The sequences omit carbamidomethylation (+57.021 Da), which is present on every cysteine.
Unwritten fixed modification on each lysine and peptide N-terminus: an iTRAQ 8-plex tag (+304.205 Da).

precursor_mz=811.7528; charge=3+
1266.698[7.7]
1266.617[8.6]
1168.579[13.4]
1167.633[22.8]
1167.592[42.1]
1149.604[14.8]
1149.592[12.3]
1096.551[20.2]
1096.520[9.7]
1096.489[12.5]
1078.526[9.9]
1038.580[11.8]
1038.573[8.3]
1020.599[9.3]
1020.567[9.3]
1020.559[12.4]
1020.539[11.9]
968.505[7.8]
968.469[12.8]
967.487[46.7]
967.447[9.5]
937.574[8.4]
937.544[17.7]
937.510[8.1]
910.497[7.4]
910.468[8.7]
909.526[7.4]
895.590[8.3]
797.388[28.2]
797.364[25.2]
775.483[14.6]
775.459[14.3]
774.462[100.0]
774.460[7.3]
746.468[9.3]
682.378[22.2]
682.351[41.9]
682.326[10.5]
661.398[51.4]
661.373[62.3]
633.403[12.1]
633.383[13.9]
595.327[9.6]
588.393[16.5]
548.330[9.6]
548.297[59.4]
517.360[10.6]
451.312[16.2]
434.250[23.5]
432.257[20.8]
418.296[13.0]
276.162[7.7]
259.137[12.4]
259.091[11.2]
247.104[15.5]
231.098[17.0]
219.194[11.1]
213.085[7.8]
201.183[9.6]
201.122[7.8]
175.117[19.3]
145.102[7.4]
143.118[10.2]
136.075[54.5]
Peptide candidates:
- ENLLYTEVAEGIN(+0.98)SYGVTR (confident, 99%)
PTMs: deamidation on N13
Monoisotopic mass: 2432.2378 Da
Precursor error: -0.5 ppm
Bond coverage: 17 of 18
Residues whose order the peaks leave open: G16-V17
Identified fragments: 175.117: y(1); 276.162: y(2); 432.257: y(4); 595.327: y(5); 682.351: y(6); 797.388: y(7); 910.468: y(8); 967.487: y(9); 1096.520: y(10); 1266.617: y(12); 434.250: b(1); 548.297: b(2); 661.373: b(3); 774.462: b(4); 937.544: b(5); 1038.580: b(6); 1167.633: b(7); 1266.698: b(8); 259.137: y(2)-NH3; 1078.526: y(10)-H2O; 1020.567: b(6)-H2O; 1149.604: b(7)-H2O; 633.383: a(3); 746.468: a(4); 201.122: internal VT; 213.085: internal TE-H2O; 231.098: internal TE; 136.075: imm(Y); 775.459: b(4) iso1

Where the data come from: The sample derives from Arachis hypogaea. Conditions of this sample: run type: fraction series; material: shell; extract: high-pH reversed-phase peptide fraction; itraq channels: mixed treatment conditions. The protein sample was treated with trypsin for digestion. Instrument | TripleTOF 5600.